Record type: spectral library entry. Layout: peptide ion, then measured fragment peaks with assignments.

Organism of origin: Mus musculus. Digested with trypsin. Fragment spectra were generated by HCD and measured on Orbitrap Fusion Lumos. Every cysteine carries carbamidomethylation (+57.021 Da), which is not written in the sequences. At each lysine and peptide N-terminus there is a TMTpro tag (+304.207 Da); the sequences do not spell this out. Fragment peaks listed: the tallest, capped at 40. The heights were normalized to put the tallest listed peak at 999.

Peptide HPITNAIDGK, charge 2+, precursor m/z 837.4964
BEGIN PEAKS
(178.2597,999)
(442.2739,765) b(1)
(1232.7180,377) y(9)
(414.2791,364) a(1)
(508.3426,300) y(2)
(739.3659,271)
(451.3217,200) y(1)
(623.3691,172) y(3)
(210.0260,166)
(305.2148,163) whole tag
(230.1707,161)
(175.1192,155)
(178.0532,119)
(452.2331,113)
(921.5330,108) y(6)
(819.1417,102)
(624.4226,99) a(3)
(207.1125,94)
(1051.6165,92) b(7)
(1516.8788,91)
(736.4564,90) y(4)
(807.4971,85) y(5)
(426.1462,83)
(652.4131,82) b(3)
(867.4996,82) b(5)
(1531.8529,80)
(529.7066,80)
(311.5492,79)
(248.1935,77)
(725.3878,77)
(235.1077,71)
(478.2141,69)
(334.7657,68)
(518.6136,65)
(302.1003,63)
(199.0719,62)
(441.2706,61)
(539.3245,60) b(2)
(629.7629,60)
(182.6248,60)
END PEAKS
Chance of being right: 0.99

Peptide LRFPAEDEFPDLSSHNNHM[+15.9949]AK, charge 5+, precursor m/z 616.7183
BEGIN PEAKS
(631.8395,999) b(8)²⁺
(567.3181,627) b(7)²⁺
(811.4138,517) b(11)²⁺
(705.3732,515) b(9)²⁺
(120.0809,506) Imm-F
(451.3203,353) y(1)
(522.3579,331) y(2)
(110.0714,280) Imm-H
(213.0871,223) internal-PD
(691.3755,182)
(641.3359,162) y(9)-CH4SO²⁺
(178.2599,154)
(818.4970,148)
(605.3953,131) y(3)-CH4SO
(673.3359,101) y(9)²⁺
(1262.6761,95) b(8)
(305.2147,94) whole tag
(803.9178,93) y(12)-CH4SO²⁺
(509.8047,83) b(6)²⁺
(755.3916,81)
(981.5609,81)
(735.8992,72)
(597.8200,71) y(8)-CH4SO²⁺
(758.7096,69) b(17)³⁺
(579.3781,65)
(795.3973,65)
(230.1708,65)
(697.8778,63)
(388.2886,63)
(632.8317,63)
(252.1094,62) internal-HN
(629.8174,57) y(8)²⁺
(554.3035,57)
(445.2829,56) b(5)²⁺
(835.9161,56) y(12)²⁺
(136.0757,55)
(517.7758,54) y(6)²⁺
(646.3871,54)
(792.9422,53)
(102.0547,50) Imm-E
END PEAKS
Chance of being right: 0.99